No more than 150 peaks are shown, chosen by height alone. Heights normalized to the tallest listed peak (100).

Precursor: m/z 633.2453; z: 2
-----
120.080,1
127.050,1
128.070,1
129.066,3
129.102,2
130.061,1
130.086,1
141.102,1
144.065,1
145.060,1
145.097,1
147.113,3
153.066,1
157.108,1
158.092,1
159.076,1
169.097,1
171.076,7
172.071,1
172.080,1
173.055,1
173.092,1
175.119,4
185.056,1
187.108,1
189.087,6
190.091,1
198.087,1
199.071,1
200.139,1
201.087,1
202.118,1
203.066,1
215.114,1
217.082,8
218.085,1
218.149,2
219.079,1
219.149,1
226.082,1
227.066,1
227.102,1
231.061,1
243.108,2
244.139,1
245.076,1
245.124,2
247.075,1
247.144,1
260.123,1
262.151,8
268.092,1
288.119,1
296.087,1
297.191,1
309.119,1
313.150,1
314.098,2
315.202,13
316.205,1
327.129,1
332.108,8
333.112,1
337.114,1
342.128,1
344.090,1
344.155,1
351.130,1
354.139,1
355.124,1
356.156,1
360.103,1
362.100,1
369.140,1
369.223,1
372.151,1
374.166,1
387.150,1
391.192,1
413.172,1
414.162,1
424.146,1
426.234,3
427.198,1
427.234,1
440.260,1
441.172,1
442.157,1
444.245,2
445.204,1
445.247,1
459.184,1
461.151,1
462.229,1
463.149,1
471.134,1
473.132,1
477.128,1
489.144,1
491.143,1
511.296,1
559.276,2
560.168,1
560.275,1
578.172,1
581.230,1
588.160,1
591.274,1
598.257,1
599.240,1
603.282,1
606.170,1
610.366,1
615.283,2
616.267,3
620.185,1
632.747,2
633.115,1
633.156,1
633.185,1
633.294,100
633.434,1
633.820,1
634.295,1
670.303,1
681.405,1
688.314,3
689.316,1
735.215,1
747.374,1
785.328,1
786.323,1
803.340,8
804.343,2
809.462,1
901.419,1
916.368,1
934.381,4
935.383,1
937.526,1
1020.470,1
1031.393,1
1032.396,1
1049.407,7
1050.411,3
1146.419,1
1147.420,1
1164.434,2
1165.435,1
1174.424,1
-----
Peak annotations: 147.113 y1, 218.149 y2, 315.202 y3, 444.245 y4, 559.276 y5, 688.314 y6, 803.340 y7, 934.381 y8, 1049.407 y9, 1164.434 y10, 217.082 b2, 332.108 b3, 463.149 b4, 578.172 b5, 129.102 y1-H2O, 130.086 y1-NH3, 200.139 y2-H2O, 297.191 y3-H2O, 426.234 y4-H2O, 670.303 y6-H2O, 785.328 y7-H2O, 916.368 y8-H2O, 459.184 y8-NH3^2, 1031.393 y9-H2O, 1146.419 y10-H2O, 199.071 b2-H2O, 314.098 b3-H2O, 560.168 b5-H2O, 189.087 a2, 141.102 int. PA-CO, 169.097 int. PA, 203.066 int. DD-CO, 219.079 int. DM-CO, 227.066 int. DE-H2O, 227.102 int. EP, 231.061 int. DD, 245.076 int. DE, 247.075 int. DM, 342.128 int. DEP, 360.103 int. DED, 362.100 int. DDM, 477.128 int. DDMD, 489.144 int. DEDE, 491.143 int. DMDE, 190.091 a2 isotope, 218.085 b2 isotope, 316.205 y3 isotope, 333.112 b3 isotope, 427.234 y4-H2O isotope, 445.247 y4 isotope, 560.275 y5 isotope, 689.316 y6 isotope, 804.343 y7 isotope, 935.383 y8 isotope, 1032.396 y9-H2O isotope, 1050.411 y9 isotope, 1147.420 y10-H2O isotope, 1165.435 y10 isotope
What it could be: {"TDDMDEDEPAK": 0.99}
Modified residues: none
Calculated monoisotopic mass: 1264.4765 Da
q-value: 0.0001
Protein match: Nucleolar protein 56 (AXG93_2415s1090, A0A176VUP9)
Position in protein: 480-490
Stretches of unproven order: none

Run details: Taxonomy: Marchantia polymorpha. Protein digestion was performed with trypsin. Instrument: Orbitrap Exploris 480 (fragmentation by HCD).